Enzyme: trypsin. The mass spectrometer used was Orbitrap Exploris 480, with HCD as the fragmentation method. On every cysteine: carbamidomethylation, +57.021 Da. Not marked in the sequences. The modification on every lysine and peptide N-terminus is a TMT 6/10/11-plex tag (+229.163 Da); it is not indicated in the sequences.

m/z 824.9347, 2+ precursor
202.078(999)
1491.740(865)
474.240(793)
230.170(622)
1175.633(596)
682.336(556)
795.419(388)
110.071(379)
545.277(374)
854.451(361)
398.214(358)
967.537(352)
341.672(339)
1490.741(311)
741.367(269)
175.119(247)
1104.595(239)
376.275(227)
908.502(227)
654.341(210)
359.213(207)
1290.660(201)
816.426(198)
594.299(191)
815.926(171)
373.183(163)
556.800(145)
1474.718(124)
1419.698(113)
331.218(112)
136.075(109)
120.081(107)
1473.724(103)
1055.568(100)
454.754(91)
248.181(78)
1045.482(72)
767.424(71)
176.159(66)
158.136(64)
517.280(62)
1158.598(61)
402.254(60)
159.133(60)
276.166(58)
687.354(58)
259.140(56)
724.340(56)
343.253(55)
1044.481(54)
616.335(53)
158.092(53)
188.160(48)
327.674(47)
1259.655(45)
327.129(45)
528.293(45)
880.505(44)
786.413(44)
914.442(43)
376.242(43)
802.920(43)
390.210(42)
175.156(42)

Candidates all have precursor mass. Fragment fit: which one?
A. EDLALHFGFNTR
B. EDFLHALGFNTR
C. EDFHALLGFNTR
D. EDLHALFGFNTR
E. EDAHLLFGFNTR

The answer is E. Counting the matched b and y ions gives 16 for A, 13 for B, 13 for C, 18 for D and 22 for E.

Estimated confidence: 99%
What each peak is: 474.240 -> b_2, 230.170 -> tag ion, 1175.633 -> y_10, 682.336 -> b_4, 795.419 -> b_5, 110.071 -> Imm-H, 545.277 -> b_3, 854.451 -> y_7, 967.537 -> y_8, 741.367 -> y_6, 175.119 -> y_1, 1104.595 -> y_9, 908.502 -> b_6, 654.341 -> a_4, 359.213 -> b_1, 1290.660 -> y_11, 816.426 -> precursor-NH3++, 594.299 -> y_5, 815.926 -> precursor-H2O++, 373.183 -> y_3-NH3, 556.800 -> b_8++, 331.218 -> a_1, 120.081 -> Imm-F, 1055.568 -> b_7, 454.754 -> b_6++, 767.424 -> a_5, 517.280 -> a_3, 1158.598 -> y_10-NH3, 276.166 -> y_2, 687.354 -> b_10++, 259.140 -> y_2-NH3, 724.340 -> y_6-NH3, 158.092 -> y_1-NH3, 1259.655 -> b_9, 528.293 -> b_7++, 880.505 -> a_6, 390.210 -> y_3